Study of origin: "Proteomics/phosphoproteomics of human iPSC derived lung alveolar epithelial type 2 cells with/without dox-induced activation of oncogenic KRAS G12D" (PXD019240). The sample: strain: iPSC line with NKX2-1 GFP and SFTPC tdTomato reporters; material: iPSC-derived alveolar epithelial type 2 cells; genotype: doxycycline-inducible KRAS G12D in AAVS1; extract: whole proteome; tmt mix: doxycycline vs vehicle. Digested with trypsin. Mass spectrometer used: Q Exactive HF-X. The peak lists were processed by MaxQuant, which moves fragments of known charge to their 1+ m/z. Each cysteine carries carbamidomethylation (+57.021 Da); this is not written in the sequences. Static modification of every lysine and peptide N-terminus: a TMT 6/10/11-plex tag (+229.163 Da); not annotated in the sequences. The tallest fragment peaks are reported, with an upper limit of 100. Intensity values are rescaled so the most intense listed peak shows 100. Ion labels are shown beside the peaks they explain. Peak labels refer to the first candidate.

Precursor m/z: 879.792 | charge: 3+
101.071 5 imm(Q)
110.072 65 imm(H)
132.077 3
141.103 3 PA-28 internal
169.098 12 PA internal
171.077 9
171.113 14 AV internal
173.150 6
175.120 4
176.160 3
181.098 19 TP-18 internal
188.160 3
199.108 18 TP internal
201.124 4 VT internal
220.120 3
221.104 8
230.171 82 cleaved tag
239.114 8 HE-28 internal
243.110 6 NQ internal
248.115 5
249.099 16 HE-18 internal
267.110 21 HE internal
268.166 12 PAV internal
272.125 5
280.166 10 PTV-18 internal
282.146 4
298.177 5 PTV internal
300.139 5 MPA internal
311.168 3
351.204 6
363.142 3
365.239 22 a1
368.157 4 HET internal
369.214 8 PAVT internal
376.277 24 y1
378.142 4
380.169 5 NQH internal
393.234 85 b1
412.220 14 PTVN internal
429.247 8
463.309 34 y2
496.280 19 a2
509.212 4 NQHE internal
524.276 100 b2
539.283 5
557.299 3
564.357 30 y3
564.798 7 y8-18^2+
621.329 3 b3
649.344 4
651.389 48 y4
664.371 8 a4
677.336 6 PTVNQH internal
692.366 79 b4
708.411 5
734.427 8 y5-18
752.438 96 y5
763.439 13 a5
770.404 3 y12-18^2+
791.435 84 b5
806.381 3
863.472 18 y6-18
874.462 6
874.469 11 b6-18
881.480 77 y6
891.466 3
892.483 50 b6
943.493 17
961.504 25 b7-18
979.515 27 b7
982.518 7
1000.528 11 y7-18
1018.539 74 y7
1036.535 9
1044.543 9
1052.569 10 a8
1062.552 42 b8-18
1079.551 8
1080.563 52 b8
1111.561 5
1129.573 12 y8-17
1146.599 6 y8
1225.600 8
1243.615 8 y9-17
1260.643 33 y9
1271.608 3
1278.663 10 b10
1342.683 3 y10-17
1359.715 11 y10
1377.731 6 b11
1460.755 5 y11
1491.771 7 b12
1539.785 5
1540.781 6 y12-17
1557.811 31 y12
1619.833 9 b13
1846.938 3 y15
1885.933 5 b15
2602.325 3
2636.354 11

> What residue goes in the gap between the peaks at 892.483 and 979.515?
The distance between the peaks is 87.032, which fits the residue mass of serine (S), 87.032.

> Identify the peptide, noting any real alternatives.
YMPAVTSTPTVNQHETSTSK
Confidence: very strong
Competing matches: -

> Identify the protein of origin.
Pericentriolar material 1 protein (PCM1, Q15154), residues 788 to 807.

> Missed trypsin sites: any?
No site was missed.